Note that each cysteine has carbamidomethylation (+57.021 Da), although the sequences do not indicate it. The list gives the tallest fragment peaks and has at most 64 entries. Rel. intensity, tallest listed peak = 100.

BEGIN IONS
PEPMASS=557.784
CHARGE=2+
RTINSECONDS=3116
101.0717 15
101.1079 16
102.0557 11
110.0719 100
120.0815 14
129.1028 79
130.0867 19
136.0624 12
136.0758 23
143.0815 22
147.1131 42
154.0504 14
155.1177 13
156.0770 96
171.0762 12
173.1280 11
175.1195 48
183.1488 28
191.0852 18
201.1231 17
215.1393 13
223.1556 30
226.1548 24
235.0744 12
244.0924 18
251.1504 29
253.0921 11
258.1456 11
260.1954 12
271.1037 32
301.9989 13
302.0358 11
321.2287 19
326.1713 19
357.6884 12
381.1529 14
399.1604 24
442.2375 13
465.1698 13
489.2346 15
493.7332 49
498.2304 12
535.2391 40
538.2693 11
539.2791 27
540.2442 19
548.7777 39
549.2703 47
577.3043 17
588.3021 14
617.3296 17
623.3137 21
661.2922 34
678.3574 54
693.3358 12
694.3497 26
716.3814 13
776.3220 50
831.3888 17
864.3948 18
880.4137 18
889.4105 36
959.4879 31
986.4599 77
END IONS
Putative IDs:
#1 KPLDYVQDH (90%)
Mods: none
Share of listed intensity explained: 50%
Measured neutral mass: 1113.553 Da
Peptide ends: one end was not made by the enzyme
Peak assignments:
- 101.0717: Imm-Q
- 101.1079: a1
- 110.0719: Imm-H
- 136.0758: Imm-Y
- 156.0770: y1
- 226.1548: b2
- 244.0924: int. QD
- 253.0921: y2-H2O
- 271.1037: y2
- 321.2287: b3-H2O
- 326.1713: int. PLD
- 381.1529: y3-H2O
- 399.1604: y3
- 489.2346: int. PLDY
- 493.7332: y8²⁺
- 498.2304: y4
- 548.7777: p-H2O²⁺
- 549.2703: p-NH3²⁺
- 588.3021: int. PLDYV
- 617.3296: b5
- 661.2922: y5
- 776.3220: y6
- 889.4105: y7
- 959.4879: b8
- 986.4599: y8

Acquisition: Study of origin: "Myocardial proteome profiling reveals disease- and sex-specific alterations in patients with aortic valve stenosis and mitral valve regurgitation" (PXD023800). The sample was taken from Homo sapiens. Conditions of this sample: run type: pooled QC; method: Q Exactive HF-X, label-free data-dependent acquisition, unfractionated. enzyme=trypsin. Note that fragmentation was by HCD.